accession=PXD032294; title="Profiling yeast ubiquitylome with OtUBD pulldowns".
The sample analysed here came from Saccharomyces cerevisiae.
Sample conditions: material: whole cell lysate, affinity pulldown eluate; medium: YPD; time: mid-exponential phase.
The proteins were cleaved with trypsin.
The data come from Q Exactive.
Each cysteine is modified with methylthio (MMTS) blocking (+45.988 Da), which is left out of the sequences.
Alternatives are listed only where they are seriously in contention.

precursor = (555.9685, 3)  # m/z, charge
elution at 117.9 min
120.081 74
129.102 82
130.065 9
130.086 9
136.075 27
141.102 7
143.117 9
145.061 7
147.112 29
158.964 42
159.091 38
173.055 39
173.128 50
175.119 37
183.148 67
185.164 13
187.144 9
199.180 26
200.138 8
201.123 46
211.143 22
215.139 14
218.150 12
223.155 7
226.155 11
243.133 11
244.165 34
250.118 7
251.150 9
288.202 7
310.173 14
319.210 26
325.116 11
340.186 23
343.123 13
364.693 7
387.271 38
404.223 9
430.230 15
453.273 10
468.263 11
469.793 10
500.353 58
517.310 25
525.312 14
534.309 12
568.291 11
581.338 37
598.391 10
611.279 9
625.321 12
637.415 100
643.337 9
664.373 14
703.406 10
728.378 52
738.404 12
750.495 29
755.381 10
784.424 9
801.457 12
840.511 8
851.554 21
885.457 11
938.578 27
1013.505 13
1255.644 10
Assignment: ISPIELDGIM(ox)LSHPK (99%)
Modifications: oxidation on M10
Precursor mass error: +1.8 ppm
Intensity explained: 30%
Backbone bonds with an ion: 8 of 14
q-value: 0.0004
Organism: Saccharomyces cerevisiae
Precursor neutral mass: 1664.884 Da
Residues whose order the peaks leave open: I1-S2, P3-I4, E5-L6, D7-I9, S12-H13
Marked peaks:
129.102,y1-H2O
130.086,y1-NH3
147.112,y1
173.128,a2
201.123,b2
226.155,y2-H2O
244.165,y2
340.186,int(PIE)
364.693,y6(2+)
453.273,int(PIEL)
468.263,y4
581.338,y5
625.321,int(PIELDG)
664.373,y6-CH4SO
728.378,y6
1013.505,y9
1255.644,y11